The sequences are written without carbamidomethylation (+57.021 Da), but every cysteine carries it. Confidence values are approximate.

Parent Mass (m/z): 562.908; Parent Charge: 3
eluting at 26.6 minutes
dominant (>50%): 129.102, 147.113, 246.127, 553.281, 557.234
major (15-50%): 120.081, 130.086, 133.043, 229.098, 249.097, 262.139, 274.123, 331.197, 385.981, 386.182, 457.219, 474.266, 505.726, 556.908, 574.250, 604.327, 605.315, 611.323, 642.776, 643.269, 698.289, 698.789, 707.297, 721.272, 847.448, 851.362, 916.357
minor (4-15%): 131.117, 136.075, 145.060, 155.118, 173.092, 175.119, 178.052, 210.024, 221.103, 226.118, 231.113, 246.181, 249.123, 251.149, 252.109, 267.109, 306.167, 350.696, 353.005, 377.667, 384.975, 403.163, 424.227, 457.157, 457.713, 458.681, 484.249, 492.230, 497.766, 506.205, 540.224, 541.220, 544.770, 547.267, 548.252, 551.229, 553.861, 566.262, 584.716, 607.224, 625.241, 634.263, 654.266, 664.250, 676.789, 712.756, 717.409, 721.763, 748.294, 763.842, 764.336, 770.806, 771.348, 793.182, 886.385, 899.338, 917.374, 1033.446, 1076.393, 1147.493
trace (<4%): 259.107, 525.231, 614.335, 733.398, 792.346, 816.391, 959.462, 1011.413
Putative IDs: {"CLEHNFDCHNNVK": "confident, 99%"}
Chemical formula: C69H103N23O23S2; Theoretical neutral mass: 1685.7039 Da; Bonds covered: 12 of 12; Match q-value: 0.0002; Species: Homo sapiens; Neutral mass: 1685.702 Da
Annotation: 147.113 y1; 246.181 y2; 474.266 y4; 611.323 y5; 306.167 y5^2; 771.348 y6; 386.182 y6^2; 886.385 y7; 1033.446 y8; 1147.493 y9; 574.250 y9^2; 642.776 y10^2; 707.297 y11^2; 763.842 y12^2; 274.123 b2; 403.163 b3; 540.224 b4; 654.266 b5; 916.357 b7; 458.681 b7^2; 1076.393 b8; 607.224 b9^2; 664.250 b10^2; 721.272 b11^2; 770.806 b12^2; 129.102 y1-H2O; 130.086 y1-NH3; 377.667 y6-NH3^2; 634.263 y10-NH3^2; 698.289 y11-H2O^2; 698.789 y11-NH3^2; 899.338 b7-NH3; 712.756 b11-NH3^2; 133.043 a1; 246.127 a2; 556.908 parent-H2O^3; 557.234 parent-NH3^3; 249.097 EH-H2O internal; 252.109 HN internal; 267.109 EH internal; 120.081 immonium F

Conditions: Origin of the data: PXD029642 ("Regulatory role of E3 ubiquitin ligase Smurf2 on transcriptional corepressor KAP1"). Source species: Homo sapiens. Sample details: strain: HEK293T; material: cells; genotype: FLAG-KAP1 overexpression. The digestion used trypsin. How were the spectra acquired? On Q Exactive, using HCD.